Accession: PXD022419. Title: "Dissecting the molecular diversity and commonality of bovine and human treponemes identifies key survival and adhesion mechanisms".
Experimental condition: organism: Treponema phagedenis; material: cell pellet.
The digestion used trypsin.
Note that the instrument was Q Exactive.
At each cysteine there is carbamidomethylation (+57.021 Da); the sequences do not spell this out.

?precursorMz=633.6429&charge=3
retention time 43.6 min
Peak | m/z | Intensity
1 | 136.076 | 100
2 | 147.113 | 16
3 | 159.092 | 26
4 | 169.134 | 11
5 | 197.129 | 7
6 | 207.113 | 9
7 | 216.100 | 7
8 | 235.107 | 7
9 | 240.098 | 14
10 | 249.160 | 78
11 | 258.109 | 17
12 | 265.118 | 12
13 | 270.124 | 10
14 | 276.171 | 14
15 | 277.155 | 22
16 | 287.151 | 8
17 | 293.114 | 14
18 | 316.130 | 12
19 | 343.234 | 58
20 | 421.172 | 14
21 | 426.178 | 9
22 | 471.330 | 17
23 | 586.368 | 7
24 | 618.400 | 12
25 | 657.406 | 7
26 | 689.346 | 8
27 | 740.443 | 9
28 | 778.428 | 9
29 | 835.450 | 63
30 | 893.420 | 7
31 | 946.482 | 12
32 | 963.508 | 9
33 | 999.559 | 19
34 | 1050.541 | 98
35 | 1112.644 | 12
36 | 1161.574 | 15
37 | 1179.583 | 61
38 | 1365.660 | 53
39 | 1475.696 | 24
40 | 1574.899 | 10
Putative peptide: IYEQWESQGCFKPVK
Confidence: 0.99
Mods: only the fixed ones | Matched intensity: 85% | Cleavages seen: 12 of 14 | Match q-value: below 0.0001 | Neutral mass: 1897.907 Da | Stretches of unproven order: E3-Q4, P13-V14
Identified fragments: y1 at 147.113, y3 at 343.234, y4 at 471.330, y5 at 618.400, y6 at 778.428, y7 at 835.450, y8 at 963.508, y9 at 1050.541, y10 at 1179.583, y11 at 1365.660, y14 2+ at 893.420, b2 at 277.155, y8-NH3 at 946.482, y10-H2O at 1161.574, a2 at 249.160, internal PV-CO at 169.134, internal PV at 197.129, internal SQ at 216.100, internal EQ-H2O at 240.098, internal EQ at 258.109, internal YE-CO at 265.118, internal FK at 276.171, internal YE at 293.114, internal WE at 316.130, internal YEQ at 421.172, Imm-Y at 136.076, Imm-W at 159.092